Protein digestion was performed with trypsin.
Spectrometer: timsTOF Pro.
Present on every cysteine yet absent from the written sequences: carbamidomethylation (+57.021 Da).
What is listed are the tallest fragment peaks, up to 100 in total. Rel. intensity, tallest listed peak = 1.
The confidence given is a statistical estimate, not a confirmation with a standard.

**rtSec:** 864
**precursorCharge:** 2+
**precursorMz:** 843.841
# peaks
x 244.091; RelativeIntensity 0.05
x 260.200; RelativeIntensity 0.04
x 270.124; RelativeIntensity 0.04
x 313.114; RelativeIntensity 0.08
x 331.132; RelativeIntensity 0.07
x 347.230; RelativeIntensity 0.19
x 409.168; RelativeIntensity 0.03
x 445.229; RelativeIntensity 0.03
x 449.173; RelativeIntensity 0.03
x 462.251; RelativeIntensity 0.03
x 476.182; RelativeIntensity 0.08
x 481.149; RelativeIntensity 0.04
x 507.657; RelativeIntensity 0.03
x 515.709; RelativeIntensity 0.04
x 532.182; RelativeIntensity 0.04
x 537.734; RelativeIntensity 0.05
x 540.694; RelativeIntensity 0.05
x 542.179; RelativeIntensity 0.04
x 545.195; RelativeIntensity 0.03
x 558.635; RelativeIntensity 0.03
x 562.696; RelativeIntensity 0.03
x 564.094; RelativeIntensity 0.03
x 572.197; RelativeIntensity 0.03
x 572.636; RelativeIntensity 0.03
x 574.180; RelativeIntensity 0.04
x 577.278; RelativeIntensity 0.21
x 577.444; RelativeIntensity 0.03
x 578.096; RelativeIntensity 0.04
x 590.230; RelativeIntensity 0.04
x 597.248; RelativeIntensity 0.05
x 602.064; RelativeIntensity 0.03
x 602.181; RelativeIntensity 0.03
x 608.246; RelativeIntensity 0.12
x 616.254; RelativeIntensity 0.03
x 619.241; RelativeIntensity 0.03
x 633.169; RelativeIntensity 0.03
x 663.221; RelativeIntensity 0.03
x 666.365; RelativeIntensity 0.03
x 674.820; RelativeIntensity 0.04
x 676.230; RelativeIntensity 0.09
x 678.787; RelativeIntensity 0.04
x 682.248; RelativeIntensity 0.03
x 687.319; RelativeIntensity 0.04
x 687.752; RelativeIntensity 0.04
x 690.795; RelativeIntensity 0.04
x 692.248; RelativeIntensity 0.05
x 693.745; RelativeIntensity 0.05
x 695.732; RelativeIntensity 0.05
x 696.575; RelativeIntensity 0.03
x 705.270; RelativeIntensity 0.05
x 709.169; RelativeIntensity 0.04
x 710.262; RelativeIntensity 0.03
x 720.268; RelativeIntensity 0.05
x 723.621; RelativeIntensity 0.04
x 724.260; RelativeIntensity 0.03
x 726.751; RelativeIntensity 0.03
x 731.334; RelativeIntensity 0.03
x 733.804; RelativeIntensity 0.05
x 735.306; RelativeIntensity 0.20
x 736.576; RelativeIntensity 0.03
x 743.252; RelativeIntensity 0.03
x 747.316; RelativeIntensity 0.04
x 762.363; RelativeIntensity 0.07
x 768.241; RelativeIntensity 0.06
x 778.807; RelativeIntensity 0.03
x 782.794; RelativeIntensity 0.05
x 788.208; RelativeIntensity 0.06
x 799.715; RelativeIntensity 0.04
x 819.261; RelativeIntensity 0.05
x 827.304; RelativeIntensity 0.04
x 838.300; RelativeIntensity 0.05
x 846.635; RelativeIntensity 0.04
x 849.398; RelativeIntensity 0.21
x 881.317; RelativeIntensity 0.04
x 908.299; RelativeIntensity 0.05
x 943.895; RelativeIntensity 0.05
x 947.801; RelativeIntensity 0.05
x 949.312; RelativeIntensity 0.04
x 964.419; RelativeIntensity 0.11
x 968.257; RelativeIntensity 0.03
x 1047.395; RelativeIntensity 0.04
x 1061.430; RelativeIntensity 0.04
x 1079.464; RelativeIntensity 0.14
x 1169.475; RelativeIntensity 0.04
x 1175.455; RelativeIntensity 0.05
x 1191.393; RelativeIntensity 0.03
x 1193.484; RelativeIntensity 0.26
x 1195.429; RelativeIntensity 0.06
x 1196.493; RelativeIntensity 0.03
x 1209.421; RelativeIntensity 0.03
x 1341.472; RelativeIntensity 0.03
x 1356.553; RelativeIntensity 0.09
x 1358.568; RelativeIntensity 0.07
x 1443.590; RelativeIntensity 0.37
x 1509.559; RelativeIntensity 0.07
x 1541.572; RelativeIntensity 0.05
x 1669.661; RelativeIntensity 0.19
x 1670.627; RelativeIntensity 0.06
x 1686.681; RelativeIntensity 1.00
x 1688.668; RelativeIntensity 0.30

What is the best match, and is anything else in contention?
NESYNDDSGQDDSLK - 0.99

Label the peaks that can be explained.
y2 (260.200) | y3 (347.230) | y4 (462.251) | y5 (577.278) | y7 (762.363) | y8 (849.398) | y9 (964.419) | y10 (1079.464) | y11 (1193.484) | y11²⁺ (597.248) | y12 (1356.553) | y12²⁺ (678.787) | y13 (1443.590) | b2 (244.091) | b7 (838.300) | y4-NH3 (445.229) | y6-H2O (687.319) | y10-H2O (1061.430) | b3-H2O (313.114) | b4-H2O (476.182) | b5-H2O (590.230) | b8-NH3 (908.299) | parent (1686.681)

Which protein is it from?
Clp protease ClpC (BKM63_13880, A0A1J7BSE1), residues 159 to 173; it is shared, with other genes numbering 1.

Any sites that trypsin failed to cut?
No, none.